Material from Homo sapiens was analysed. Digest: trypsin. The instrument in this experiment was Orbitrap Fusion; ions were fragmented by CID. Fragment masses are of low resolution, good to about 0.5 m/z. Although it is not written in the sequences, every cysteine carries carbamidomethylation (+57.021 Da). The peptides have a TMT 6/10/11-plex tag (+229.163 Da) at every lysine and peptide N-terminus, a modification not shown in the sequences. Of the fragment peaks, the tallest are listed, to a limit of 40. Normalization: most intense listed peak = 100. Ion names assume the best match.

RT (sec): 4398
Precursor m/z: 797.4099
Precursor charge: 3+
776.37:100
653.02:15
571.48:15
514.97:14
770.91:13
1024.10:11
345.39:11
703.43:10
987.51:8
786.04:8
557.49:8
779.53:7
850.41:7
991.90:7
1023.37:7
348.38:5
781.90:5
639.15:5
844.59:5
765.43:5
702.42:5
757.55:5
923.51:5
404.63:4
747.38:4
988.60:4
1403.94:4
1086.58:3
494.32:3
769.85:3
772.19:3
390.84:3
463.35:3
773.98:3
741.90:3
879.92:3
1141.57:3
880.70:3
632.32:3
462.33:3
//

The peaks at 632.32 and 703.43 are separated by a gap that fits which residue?
The residue mass of alanine (A) is 71.04, which matches the gap of 71.11.

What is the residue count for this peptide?
Length: 19 residues.

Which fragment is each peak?
632.32: y6
703.43: y7
850.41: y8
987.51: y9
494.32: y9(2+)
1086.58: y10
348.38: b4(2+)
514.97: b7(2+)
1141.57: b8
571.48: b8(2+)
653.02: b9(2+)
1403.94: b10
770.91: b11(2+)
844.59: b12(2+)
879.92: b13(2+)
345.39: y3 or b1
988.60: y9 iso1

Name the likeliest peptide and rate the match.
{"DVHNIYGLYVHM[Oxidation]ATADGLR": 0.99}